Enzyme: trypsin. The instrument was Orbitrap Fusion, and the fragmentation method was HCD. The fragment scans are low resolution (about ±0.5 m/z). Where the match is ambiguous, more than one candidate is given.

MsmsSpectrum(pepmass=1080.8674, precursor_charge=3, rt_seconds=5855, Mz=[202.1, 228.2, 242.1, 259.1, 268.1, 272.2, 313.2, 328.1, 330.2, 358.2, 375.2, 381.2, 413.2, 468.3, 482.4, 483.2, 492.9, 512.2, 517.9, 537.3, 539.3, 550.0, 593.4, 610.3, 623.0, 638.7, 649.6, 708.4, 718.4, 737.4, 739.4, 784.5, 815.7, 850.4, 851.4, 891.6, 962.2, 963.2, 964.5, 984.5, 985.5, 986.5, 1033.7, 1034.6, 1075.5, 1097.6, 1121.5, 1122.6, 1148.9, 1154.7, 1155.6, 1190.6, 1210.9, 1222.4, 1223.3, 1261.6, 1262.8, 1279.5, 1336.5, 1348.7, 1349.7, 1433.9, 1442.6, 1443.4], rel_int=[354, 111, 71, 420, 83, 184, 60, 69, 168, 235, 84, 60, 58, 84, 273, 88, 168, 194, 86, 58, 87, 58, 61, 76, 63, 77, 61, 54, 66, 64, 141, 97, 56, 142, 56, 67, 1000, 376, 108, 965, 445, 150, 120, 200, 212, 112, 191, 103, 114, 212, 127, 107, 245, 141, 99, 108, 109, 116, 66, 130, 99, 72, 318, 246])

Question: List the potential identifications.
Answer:
* NSGVPDDIFKLDDLSVLDLSHNQLTECPR, 99%

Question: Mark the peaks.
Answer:
202.1 b2+
228.2 b5++
242.1 b3-NH3+
259.1 b3+
272.2 y2+
330.2 a4+
358.2 b4+
375.2 y3+
537.3 b10++
649.6 y11++
718.4 y6+
1097.6 y9+
1148.9 y20++
1222.4 y21++
1279.5 y11-H2O+
1336.5 y23++
1442.6 y25++

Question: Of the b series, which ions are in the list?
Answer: b2, b3, b4, b5 and b10.